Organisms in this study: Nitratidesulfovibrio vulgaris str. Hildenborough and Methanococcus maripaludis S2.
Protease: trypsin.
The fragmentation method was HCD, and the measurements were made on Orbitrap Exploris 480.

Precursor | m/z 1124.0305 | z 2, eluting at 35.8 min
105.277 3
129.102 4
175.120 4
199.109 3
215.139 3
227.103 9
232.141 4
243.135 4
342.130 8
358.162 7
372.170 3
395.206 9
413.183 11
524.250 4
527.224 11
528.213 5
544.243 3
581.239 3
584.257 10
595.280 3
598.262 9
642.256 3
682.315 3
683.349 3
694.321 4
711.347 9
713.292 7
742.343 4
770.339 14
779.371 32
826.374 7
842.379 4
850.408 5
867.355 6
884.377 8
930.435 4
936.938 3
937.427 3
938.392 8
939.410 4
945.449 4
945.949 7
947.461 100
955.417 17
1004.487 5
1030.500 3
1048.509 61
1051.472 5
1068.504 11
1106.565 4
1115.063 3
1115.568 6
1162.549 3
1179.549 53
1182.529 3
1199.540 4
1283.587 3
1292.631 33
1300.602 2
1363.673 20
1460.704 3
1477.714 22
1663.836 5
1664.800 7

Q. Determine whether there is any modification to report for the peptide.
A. Nope.

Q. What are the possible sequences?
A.
  LEDPEWNALMTPAPSAEYGR [99%]

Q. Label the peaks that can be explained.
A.
y1	175.120
internal-TP	199.109
a2	215.139
internal-PE	227.103
y2	232.141
b2	243.135
internal-EDP	342.130
b3	358.162
internal-WNA	372.170
y3	395.206
internal-PEW	413.183
y4	524.250
internal-PEWN	527.224
internal-DPEW	528.213
b5	584.257
y5	595.280
internal-PEWNA	598.262
y6	682.315
internal-PEWNAL	711.347
a6	742.343
b6	770.339
y7	779.371
y8	850.408
b7-17	867.355
b7	884.377
y9-17	930.435
y17-17^2+	936.938
b8-17	938.392
y17^2+	945.449
y17^2+ M+1	945.949
y9	947.461
b8	955.417
y10-18	1030.500
y10	1048.509
b9-17	1051.472
b9	1068.504
y11	1179.549
b10	1199.540
y12	1292.631
b11	1300.602
y13	1363.673
y14	1477.714

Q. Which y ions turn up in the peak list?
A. y1, y2, y3, y4, y5, y6, y7, y8, y9, y10, y11, y12, y13, y14 and y17.